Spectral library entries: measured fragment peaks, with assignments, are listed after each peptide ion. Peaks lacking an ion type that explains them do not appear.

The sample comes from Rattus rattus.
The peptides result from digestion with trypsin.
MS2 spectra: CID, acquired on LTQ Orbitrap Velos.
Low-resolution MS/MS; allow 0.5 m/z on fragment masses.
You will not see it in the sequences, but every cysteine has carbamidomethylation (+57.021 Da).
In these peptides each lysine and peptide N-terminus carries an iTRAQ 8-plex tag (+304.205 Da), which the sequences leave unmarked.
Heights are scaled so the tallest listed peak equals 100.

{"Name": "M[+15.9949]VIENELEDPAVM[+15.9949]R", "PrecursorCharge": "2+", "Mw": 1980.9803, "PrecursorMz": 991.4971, "Mz": [452.3,551.3,589.4,590.3,664.4,704.4,793.6,946.6,1036.6,1037.6,1149.7,1189.6,1190.7,1278.7,1279.6,1318.6,1319.6,1393.7,1394.6,1431.7,1432.7,1530.7,1531.7], "height": [10.9,7.3,94.3,20.3,9.9,6.3,8.7,5.9,8.6,4.2,5.8,6.9,3.9,11.9,6.3,6.7,6.0,100.0,56.4,8.5,5.2,7.7,4.2], "label": ["b1","b2","y5","y5 M+1","b3","y6","b4","y8","b6","b6 M+1","b7","y10","y10 M+1","b8","b8 M+1","y11","y11 M+1","b9","b9 M+1","y12","y12 M+1","y13","y13 M+1"]}
Reliability: secure, 99%